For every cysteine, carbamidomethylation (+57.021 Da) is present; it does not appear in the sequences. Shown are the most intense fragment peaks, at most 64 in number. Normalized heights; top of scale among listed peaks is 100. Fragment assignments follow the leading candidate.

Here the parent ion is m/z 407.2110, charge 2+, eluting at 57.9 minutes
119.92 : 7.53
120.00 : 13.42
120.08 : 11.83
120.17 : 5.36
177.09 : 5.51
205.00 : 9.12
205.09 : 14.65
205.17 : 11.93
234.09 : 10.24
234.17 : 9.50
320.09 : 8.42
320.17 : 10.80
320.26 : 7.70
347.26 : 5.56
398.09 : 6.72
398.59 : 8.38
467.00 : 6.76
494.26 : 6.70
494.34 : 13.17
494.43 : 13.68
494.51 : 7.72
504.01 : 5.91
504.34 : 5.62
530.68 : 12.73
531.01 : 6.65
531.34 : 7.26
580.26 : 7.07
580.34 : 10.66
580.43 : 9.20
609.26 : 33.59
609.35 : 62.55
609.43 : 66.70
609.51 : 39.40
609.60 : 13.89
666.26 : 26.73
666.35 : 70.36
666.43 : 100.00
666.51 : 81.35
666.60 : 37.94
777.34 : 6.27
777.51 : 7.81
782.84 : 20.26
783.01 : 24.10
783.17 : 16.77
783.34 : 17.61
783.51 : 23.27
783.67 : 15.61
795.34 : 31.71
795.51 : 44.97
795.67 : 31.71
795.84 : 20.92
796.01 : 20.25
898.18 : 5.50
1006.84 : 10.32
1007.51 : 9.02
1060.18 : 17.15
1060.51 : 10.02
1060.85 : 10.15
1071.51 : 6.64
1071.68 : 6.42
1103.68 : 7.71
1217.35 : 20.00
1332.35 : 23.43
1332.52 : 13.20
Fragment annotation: [(234.09, "y2 +SK"), (347.26, "y3 +L"), (494.43, "y4 +F"), (609.43, "y5 +D"), (666.43, "y6 +G"), (205.09, "b2 +FG"), (320.17, "b3 +D"), (580.34, "b5 +FL"), (177.09, "a2"), (398.59, "parent-H2O++")]
Candidate: FGDFLSK
Assignment confidence: 80%

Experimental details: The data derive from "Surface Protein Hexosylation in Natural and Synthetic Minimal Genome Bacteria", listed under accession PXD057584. The study covers Mycoplasmoides genitalium G37 and Mycoplasma mycoides subsp. capri str. GM12. Recorded for this sample: strain: JCVI-Syn3A; material: membrane-enriched cell fraction; genotype: synthetic minimal genome; medium: SP4 medium with 3 mg/mL maltose; time: stationary phase; extract: trypsin/Lys-C digest, C18 cleanup. Enzyme used for proteolysis: trypsin. Tandem mass spectra were obtained on LTQ Orbitrap Velos Pro. Fragment m/z values are accurate only to about 0.5.